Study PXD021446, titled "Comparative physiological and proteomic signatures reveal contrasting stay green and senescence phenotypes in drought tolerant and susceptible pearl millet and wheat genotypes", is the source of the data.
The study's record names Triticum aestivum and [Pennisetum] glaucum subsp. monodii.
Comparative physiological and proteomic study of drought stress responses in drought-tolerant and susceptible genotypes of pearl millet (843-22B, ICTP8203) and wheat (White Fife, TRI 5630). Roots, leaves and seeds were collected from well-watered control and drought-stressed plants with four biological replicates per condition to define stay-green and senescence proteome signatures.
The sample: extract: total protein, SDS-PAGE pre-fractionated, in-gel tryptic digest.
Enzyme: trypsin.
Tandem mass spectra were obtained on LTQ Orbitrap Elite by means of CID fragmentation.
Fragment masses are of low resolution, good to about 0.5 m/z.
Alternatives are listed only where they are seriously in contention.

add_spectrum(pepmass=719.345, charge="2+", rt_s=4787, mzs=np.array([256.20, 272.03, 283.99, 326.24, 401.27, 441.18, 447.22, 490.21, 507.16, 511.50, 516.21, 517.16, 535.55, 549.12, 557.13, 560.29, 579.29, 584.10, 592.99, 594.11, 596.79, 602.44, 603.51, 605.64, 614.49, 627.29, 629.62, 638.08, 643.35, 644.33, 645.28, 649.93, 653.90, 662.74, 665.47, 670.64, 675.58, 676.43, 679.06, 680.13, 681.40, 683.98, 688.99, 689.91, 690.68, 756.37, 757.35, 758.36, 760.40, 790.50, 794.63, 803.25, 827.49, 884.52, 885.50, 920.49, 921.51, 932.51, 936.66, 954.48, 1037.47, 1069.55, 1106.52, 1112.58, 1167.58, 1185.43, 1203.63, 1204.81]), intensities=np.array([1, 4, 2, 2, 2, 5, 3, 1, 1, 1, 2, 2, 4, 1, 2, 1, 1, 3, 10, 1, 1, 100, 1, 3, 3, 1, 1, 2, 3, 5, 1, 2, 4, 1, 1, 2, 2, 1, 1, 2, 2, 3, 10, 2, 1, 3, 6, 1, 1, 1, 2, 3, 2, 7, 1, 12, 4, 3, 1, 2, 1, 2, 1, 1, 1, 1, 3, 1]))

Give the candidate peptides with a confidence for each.
YAPWYIQDEPR
Assignment confidence: very strong
Alternatives: none

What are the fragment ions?
272.03 y2
401.27 y3
516.21 y4
644.33 y5
757.35 y6
920.49 y7
1203.63 y9
602.44 y9++
638.08 y10++
681.40 b5
645.28 y5 M+1
758.36 y6 M+1
921.51 y7 M+1
1204.81 y9 M+1

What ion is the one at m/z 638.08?
You are looking at y10++ at m/z 638.08, which corresponds to the last 10 residues (APWYIQDEPR), charge 2+.

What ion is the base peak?
m/z 602.44 = y9++; the last 9 residues (PWYIQDEPR), charge 2+.

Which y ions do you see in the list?
y2, y3, y4, y5, y6, y7, y9 and y10.